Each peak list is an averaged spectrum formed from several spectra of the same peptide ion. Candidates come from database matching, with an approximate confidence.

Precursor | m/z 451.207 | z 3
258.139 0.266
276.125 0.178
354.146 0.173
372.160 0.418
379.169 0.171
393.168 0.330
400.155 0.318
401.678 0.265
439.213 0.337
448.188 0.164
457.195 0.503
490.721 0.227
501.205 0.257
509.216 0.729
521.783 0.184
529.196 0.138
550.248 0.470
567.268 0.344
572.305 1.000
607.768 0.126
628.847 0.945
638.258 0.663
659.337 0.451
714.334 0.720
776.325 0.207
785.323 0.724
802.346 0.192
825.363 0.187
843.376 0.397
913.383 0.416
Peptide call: HSFHEFQYEK (prob. 99%)
Modifications: none
Calculated mass: 1350.5993 Da
Intensity explained: 66%
Cleavages seen: 6 of 9
Residues the ladder does not order: S2-F3, Y8-K10
What each peak is: y2-18 (258.139); FQ internal (276.125); b3-18 (354.146); b3 (372.160); b6^2+ (393.168); y3 (439.213); b7-18^2+ (448.188); b7^2+ (457.195); y7^2+ (490.721); SFHE internal (501.205); b4 (509.216); y4-17 (550.248); y4 (567.268); y9^2+ (607.768); b5 (638.258); y5 (714.334); b6 (785.323); y6-18 (825.363); y6 (843.376); b7 (913.383)

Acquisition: The biological source of the sample is Zea mays. Fragmentation was done with CID.